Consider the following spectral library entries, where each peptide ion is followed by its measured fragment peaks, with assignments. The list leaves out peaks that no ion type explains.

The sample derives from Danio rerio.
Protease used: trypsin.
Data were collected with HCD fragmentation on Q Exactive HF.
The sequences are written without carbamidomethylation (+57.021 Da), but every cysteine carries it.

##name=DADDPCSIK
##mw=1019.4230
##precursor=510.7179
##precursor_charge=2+
ProductMz Abundance label
-----------------------------
129.10    848       y1-18
130.09    202       y1-17
133.04    68        imm(C(cam))
147.11    481       y1
159.08    999       a2
187.07    537       b2
260.20    73        y2
302.10    117       b3
302.66    75        y5^2+
347.23    83        y3
507.26    70        y4
604.31    896       y5
719.34    170       y6
834.36    482       y7
Certainty: 0.99

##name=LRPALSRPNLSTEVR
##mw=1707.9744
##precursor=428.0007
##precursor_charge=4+
ProductMz Abundance label
-----------------------------
175.12    278       y1
253.16    79        b2-17
274.19    267       y2
397.75    102       b7^2+
403.23    156       y3
438.28    206       b4
503.30    999       b9^2+
504.28    285       y4
559.85    116       b10^2+
579.82    103       y10^2+
591.31    106       y5
Certainty: 0.99